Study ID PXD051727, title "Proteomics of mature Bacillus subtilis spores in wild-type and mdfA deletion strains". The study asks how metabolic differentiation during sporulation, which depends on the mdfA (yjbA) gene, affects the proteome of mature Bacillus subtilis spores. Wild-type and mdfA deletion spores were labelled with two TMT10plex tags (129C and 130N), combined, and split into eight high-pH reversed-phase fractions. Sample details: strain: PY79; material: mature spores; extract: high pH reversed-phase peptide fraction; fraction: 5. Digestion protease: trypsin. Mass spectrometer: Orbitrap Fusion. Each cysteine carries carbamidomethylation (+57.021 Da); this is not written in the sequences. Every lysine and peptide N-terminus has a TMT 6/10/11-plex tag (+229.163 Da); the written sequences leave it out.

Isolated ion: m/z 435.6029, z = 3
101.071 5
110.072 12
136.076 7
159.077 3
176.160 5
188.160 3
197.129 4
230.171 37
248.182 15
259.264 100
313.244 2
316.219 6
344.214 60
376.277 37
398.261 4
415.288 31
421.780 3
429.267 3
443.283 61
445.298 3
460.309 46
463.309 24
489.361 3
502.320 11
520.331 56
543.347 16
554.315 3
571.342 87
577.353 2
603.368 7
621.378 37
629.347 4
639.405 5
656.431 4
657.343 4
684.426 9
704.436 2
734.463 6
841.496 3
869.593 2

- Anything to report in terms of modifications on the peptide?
  None to report.

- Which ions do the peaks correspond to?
  y1 at 376.277 | y2 at 463.309 | y3 at 520.331 | y4 at 621.378 | y5 at 734.463 | b1 at 344.214 | b2 at 443.283 | b3 at 571.342 | b4 at 684.426 | y2-H2O at 445.298 | y3-H2O at 502.320 | y4-H2O at 603.368 | b3-NH3 at 554.315 | a1 at 316.219 | a2 at 415.288 | a3 at 543.347 | a4 at 656.431 | int. TG at 159.077 | Imm-Q at 101.071 | intact tag at 230.171

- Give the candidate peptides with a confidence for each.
  NVQITGSK (99%)